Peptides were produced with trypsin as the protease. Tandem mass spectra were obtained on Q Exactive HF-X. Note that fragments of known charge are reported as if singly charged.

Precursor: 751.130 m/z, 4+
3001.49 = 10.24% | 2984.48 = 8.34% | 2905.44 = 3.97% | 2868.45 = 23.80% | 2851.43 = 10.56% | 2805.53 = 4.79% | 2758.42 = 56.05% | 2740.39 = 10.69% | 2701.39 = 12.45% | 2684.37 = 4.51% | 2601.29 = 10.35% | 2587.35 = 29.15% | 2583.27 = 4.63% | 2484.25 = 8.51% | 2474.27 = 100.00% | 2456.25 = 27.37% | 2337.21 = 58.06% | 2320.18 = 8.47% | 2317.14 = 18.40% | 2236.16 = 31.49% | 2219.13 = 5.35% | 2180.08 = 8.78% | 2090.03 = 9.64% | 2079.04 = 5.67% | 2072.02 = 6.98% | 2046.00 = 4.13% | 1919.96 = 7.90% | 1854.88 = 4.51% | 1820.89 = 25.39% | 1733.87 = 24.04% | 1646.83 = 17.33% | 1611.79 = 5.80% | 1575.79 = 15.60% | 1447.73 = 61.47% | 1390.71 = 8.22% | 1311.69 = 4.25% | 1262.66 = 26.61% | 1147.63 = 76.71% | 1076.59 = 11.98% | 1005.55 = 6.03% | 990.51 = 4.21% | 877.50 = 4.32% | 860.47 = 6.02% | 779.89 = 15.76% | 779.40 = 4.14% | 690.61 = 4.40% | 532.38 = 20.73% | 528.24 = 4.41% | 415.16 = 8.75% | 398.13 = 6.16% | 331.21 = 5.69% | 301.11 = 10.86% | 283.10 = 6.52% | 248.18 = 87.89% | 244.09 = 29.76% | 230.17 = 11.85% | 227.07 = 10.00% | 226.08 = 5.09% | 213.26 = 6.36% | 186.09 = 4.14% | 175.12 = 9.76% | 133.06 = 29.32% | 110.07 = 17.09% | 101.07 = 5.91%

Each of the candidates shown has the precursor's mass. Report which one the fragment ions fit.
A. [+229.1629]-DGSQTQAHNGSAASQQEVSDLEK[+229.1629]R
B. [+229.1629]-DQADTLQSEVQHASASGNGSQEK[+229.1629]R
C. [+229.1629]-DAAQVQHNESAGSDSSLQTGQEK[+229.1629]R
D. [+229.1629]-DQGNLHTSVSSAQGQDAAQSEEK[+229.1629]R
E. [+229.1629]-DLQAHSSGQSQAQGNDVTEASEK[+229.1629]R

D, which is [+229.1629]-DQGNLHTSVSSAQGQDAAQSEEK[+229.1629]R.

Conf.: 99%
Annotation:
y1 175.12
y2 532.38
y3^2 331.21
y5 877.50
y6 1005.55
y7 1076.59
y8 1147.63
y9 1262.66
y10 1390.71
y11 1447.73
y12 1575.79
y13 1646.83
y14 1733.87
y15 1820.89
y16 1919.96
b14 1611.79
b16 1854.88
y5-NH3 860.47
y12-H2O^2 779.40
y12-NH3^2 779.89
y18-H2O 2090.03
p 3001.49
int(GQD) 301.11
immonium Q 101.07
immonium H 110.07
whole tag 230.17